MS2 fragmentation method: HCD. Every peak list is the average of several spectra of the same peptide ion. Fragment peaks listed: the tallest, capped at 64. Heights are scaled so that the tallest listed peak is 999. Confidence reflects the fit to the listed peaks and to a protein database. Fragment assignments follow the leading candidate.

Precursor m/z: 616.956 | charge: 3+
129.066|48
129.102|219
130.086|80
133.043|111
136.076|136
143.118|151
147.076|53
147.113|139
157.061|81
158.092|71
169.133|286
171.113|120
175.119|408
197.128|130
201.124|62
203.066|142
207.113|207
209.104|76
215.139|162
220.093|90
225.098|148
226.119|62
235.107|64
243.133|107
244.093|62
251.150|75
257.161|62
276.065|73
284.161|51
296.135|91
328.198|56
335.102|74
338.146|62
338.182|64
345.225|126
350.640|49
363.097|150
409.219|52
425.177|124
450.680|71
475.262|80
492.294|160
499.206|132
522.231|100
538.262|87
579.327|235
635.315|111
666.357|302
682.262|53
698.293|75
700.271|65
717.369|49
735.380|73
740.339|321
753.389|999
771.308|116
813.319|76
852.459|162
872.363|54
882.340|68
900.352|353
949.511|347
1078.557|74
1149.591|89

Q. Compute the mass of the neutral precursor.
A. The calculation (m/z − 1.00728) × 3 returns 1847.846 Da.

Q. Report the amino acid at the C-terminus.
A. That is arginine (R).

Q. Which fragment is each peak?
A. 175.119 -> y1 +R | 345.225 -> y3 +AV | 492.294 -> y4 +F | 579.327 -> y5 +S | 666.357 -> y6 +S | 753.389 -> y7 +S | 852.459 -> y8 +V | 949.511 -> y9 +P | 475.262 -> y9^2+ | 1078.557 -> y10 +E | 1149.591 -> y11 +A | 203.066 -> b2 +SN[Deamidated] | 363.097 -> b3 +C[Carbamidomethyl] | 700.271 -> b6 +ISH | 350.640 -> b6^2+ | 771.308 -> b7 +A | 900.352 -> b8 +E | 450.680 -> b8^2+ | 499.206 -> b9^2+ +P | 158.092 -> y1-NH3 | 257.161 -> y2-NH3 | 328.198 -> y3-NH3 | 735.380 -> y7-H2O | 635.315 -> y12-NH3^2+ | 682.262 -> b6-H2O | 882.340 -> b8-H2O | 335.102 -> a3 | 872.363 -> a8 | 143.118 -> AV-CO internal | 169.133 -> PV-CO internal | 171.113 -> AV internal | 197.128 -> PV internal | 201.124 -> IS internal | 207.113 -> SF-CO internal | 209.104 -> HA internal | 225.098 -> SH internal | 235.107 -> SF internal | 276.065 -> N[Deamidated]C[Carbamidomethyl] internal | 284.161 -> PVS internal | 296.135 -> SHA internal | 338.146 -> HAE internal | 338.182 -> ISH internal | 409.219 -> ISHA internal | 425.177 -> SHAE internal | 133.043 -> Imm-C(cam)

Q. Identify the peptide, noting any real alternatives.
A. SN[Deamidated]C[Carbamidomethyl]ISHAEPVSSSFAVR
Confidence: high

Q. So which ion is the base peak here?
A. Ion: y7. m/z: 753.389. Corresponds to the last 7 residues (SSSFAVR), charge 1+.

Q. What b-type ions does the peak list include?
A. b2, b3, b6, b7, b8 and b9.

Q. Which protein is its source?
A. Aspartate carbamoyltransferase regulatory chain (pyrI, P0A7F3), residues 112 to 128.